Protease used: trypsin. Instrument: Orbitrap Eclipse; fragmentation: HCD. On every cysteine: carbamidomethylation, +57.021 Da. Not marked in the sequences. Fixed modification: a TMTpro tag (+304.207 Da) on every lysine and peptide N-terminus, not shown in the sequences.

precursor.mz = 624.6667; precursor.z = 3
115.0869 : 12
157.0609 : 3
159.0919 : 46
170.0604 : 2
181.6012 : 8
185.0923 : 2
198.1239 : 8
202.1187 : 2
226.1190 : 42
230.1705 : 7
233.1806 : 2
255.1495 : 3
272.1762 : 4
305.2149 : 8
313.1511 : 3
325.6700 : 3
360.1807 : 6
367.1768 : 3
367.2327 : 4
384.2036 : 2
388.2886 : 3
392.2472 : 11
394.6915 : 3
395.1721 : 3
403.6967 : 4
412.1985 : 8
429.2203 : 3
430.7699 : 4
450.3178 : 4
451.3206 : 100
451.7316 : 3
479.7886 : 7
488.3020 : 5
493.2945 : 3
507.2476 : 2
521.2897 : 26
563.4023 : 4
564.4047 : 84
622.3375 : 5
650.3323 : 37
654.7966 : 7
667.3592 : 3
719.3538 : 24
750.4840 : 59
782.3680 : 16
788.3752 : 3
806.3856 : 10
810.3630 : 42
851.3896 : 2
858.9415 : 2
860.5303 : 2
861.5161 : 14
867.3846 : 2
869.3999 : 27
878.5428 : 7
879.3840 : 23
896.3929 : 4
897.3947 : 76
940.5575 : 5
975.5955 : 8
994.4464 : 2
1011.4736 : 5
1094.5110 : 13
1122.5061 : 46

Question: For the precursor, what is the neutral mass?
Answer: First m/z − 1.00728, then × 3: 1870.978 Da.

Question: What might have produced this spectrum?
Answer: SEECSPQWLK 99%

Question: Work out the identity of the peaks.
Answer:
m/z 159.09: Imm-W
m/z 185.09: int SP
m/z 198.12: int PQ-CO
m/z 226.12: int PQ
m/z 305.21: tag ion
m/z 313.15: int SPQ
m/z 367.23: y3-NH3++
m/z 392.25: b1
m/z 412.20: int PQW
m/z 451.32: y1
m/z 479.79: y5-NH3++
m/z 488.30: y5++
m/z 493.29: a2
m/z 521.29: b2
m/z 564.40: y2
m/z 622.34: a3
m/z 650.33: b3
m/z 750.48: y3
m/z 782.37: a4
m/z 810.36: b4
m/z 860.53: y4-H2O
m/z 861.52: y4-NH3
m/z 869.40: a5
m/z 878.54: y4
m/z 879.38: b5-H2O
m/z 897.39: b5
m/z 975.60: y5
m/z 994.45: b6
m/z 1094.51: a7
m/z 1122.51: b7

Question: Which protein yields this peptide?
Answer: Uncharacterized protein KIAA1671 (Kiaa1671, Q8BRV5), residues 284 to 293 (not unique: other genes encoding it, 1).

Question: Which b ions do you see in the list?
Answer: b1, b2, b3, b4, b5, b6 and b7.